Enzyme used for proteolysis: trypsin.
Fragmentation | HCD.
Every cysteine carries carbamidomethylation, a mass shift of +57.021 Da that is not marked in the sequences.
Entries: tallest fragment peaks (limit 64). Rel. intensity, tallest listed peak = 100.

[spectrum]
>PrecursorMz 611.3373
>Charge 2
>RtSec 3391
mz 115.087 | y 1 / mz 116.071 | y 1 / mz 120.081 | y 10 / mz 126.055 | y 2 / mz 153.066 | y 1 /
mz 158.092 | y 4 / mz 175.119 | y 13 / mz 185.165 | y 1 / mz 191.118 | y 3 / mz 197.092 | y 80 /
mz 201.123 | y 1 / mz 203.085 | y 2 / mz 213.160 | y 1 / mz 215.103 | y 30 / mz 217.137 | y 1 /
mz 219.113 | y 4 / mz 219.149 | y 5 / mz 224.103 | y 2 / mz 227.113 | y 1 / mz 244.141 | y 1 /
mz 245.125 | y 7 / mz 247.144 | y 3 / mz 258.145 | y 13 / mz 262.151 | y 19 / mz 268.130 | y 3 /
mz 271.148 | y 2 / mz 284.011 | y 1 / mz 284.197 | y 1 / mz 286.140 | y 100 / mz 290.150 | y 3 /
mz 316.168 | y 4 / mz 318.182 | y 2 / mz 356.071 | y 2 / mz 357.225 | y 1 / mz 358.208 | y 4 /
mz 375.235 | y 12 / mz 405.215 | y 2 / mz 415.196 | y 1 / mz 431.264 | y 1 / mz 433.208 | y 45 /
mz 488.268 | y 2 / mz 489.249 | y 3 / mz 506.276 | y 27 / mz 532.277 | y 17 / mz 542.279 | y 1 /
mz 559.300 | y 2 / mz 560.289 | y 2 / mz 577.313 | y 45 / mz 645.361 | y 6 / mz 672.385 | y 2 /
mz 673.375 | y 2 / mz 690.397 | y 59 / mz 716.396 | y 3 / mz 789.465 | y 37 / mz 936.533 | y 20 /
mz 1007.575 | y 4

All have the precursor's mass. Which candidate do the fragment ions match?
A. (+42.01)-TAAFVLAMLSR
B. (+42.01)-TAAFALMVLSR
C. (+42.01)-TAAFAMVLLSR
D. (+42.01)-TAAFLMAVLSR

Candidate A.

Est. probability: 99%
What each peak is: a1 = 116.071; immonium F = 120.081; y1-NH3 = 158.092; y1 = 175.119; VL-CO internal = 185.165; AF-CO internal = 191.118; b2-H2O = 197.092; LS internal = 201.123; AM internal = 203.085; VL internal = 213.160; b2 = 215.103; AF internal = 219.113; FV-CO internal = 219.149; y2-H2O = 244.141; y2-NH3 = 245.125; FV internal = 247.144; a3 = 258.145; y2 = 262.151; b3-H2O = 268.130; VLA internal = 284.197; b3 = 286.140; AAF internal = 290.150; LAM internal = 316.168; AFV internal = 318.182; y3-H2O = 357.225; y3-NH3 = 358.208; y3 = 375.235; a4 = 405.215; b4-H2O = 415.196; AFVL internal = 431.264; b4 = 433.208; y4-H2O = 488.268; y4-NH3 = 489.249; y4 = 506.276; b5 = 532.277; y5-H2O = 559.300; y5-NH3 = 560.289; y5 = 577.313; b6 = 645.361; y6-H2O = 672.385; y6-NH3 = 673.375; y6 = 690.397; b7 = 716.396; y7 = 789.465; y8 = 936.533; y9 = 1007.575